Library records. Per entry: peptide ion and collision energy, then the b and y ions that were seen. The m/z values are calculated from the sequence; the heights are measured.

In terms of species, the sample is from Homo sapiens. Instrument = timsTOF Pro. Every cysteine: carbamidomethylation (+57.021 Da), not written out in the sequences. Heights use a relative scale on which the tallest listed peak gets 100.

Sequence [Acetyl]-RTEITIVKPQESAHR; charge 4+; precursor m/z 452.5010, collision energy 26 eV
[312.178,75] [y2]
[322.174,46] [b5^2]
[383.215,36] [y3]
[412.704,54] [y7^2]
[429.209,100] [b3]
[470.247,41] [y4]
[476.752,91] [y8^2]
[526.286,42] [y9^2]
[542.293,48] [b4]
[582.828,55] [y10^2]
[599.290,30] [y5]
[633.352,68] [y11^2]
[643.341,66] [b5]
[727.348,81] [y6]
[756.425,33] [b6]
[824.401,58] [y7]
[855.493,24] [b7]
[952.496,19] [y8]
[1051.564,52] [y9]

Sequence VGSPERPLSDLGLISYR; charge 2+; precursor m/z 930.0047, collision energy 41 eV
[338.182,39] [y2]
[470.225,15] [b5]
[538.298,12] [y4]
[626.326,45] [b6]
[708.404,22] [y6]
[821.488,100] [y7]
[936.515,11] [y8]
[1023.547,18] [y9]
[1038.521,25] [b10]
[1233.684,22] [y11]

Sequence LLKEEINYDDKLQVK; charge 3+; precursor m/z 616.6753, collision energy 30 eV
[374.240,36] [y3]
[423.240,20] [y7^2]
[487.324,44] [y4]
[561.793,78] [y9^2]
[617.304,100] [b10^2]
[618.335,29] [y10^2]
[681.351,29] [b11^2]
[726.440,50] [b6]
[730.446,8] [y6]
[747.378,63] [y12^2]
[811.425,41] [y13^2]
[845.473,47] [y7]
[867.967,41] [y14^2]
[1118.573,48] [b9]

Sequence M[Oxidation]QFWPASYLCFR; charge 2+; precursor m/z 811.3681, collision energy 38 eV
[276.101,78] [b2]
[322.187,17] [y2]
[423.170,100] [b3]
[482.218,13] [y3]
[595.302,10] [y4]
[609.249,34] [b4]
[706.302,6] [b5]
[758.365,17] [y5]
[777.339,15] [b6]
[845.397,24] [y6]
[864.371,14] [b7]
[916.435,25] [y7]
[1013.487,98] [y8]
[1199.567,27] [y9]
[1346.635,14] [y10]
[1474.694,3] [y11]

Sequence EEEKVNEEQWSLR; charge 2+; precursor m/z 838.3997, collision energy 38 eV
[259.092,73] [b2]
[375.235,96] [y3]
[388.135,51] [b3]
[516.230,63] [b4]
[561.314,46] [y4]
[615.298,100] [b5]
[729.341,67] [b6]
[818.416,71] [y6]
[858.384,71] [b7]
[947.458,58] [y7]
[987.427,37] [b8]
[1061.501,65] [y8]
[1115.485,13] [b9]
[1160.569,92] [y9]